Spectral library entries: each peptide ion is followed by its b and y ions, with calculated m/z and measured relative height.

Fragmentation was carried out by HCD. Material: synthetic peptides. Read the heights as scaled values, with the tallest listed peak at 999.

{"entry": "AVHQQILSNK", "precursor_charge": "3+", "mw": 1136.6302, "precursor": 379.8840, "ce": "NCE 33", "peak_list": [[131.08, 5, "y2^2"], [147.11, 408, "y1"], [171.11, 60, "b2"], [218.62, 52, "b4^2"], [231.14, 20, "y4^2"], [261.16, 478, "y2"], [282.65, 44, "b5^2"], [308.17, 621, "b3"], [348.19, 999, "y3"], [436.23, 468, "b4"], [461.27, 790, "y4"], [484.27, 51, "y8^2"], [564.29, 584, "b5"], [574.36, 78, "y5"], [677.37, 69, "b6"], [702.41, 15, "y6"], [830.47, 25, "y7"]]}

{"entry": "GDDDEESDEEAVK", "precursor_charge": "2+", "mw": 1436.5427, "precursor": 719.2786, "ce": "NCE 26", "peak_list": [[147.11, 247, "y1"], [173.06, 161, "b2"], [246.18, 117, "y2"], [288.08, 219, "b3"], [317.22, 139, "y3"], [403.11, 251, "b4"], [446.26, 95, "y4"], [532.15, 190, "b5"], [575.30, 116, "y5"], [575.74, 10, "y10^2"], [633.25, 28, "y11^2"], [661.19, 127, "b6"], [690.33, 238, "y6"], [748.23, 27, "b7"], [777.36, 999, "y7"], [863.25, 33, "b8"], [906.41, 889, "y8"], [992.30, 24, "b9"], [1035.45, 405, "y9"], [1121.34, 13, "b10"], [1150.47, 212, "y10"], [1192.38, 28, "b11"], [1265.50, 95, "y11"], [1291.44, 43, "b12"]]}

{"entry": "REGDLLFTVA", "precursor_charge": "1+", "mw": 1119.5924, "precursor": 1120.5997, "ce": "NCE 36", "peak_list": [[286.15, 86, "b2"], [343.17, 74, "b3"], [458.20, 999, "b4"], [571.28, 74, "b5"], [932.48, 67, "b8"]]}

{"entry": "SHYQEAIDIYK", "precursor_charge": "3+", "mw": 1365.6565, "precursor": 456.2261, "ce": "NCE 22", "peak_list": [[147.11, 85, "y1"], [225.10, 69, "b2"], [258.61, 27, "b4^2"], [269.65, 39, "y4^2"], [310.18, 205, "y2"], [323.14, 195, "b5^2"], [326.19, 141, "y5^2"], [358.65, 181, "b6^2"], [361.71, 30, "y6^2"], [388.16, 78, "b3"], [415.20, 29, "b7^2"], [423.26, 170, "y3"], [516.22, 288, "b4"], [538.29, 999, "y4"], [571.79, 12, "y9^2"], [645.26, 608, "b5"], [651.37, 922, "y5"], [716.30, 636, "b6"], [722.41, 274, "y6"], [829.38, 18, "b7"], [851.45, 58, "y7"], [944.41, 28, "b8"]]}

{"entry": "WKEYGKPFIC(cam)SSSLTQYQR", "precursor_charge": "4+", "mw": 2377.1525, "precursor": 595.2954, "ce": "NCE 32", "peak_list": [[175.12, 297, "y1"], [233.62, 41, "y3^2"], [303.18, 201, "y2"], [315.18, 193, "b2"], [348.18, 57, "y5^2"], [444.22, 115, "b3"], [445.23, 38, "b7^2"], [466.24, 959, "y3"], [518.77, 39, "b8^2"], [535.27, 71, "y9^2"], [575.31, 121, "b9^2"], [591.30, 67, "y15^3"], [594.30, 906, "y4"], [595.63, 177, "b15^3"], [607.29, 74, "b4"], [655.32, 89, "b10^2"], [695.35, 999, "y5"], [698.84, 83, "b11^2"], [742.36, 113, "b12^2"], [785.87, 248, "b13^2"], [792.40, 128, "b6"], [808.43, 95, "y6"], [842.41, 84, "b14^2"], [895.46, 93, "y7"], [1149.61, 41, "b9"]]}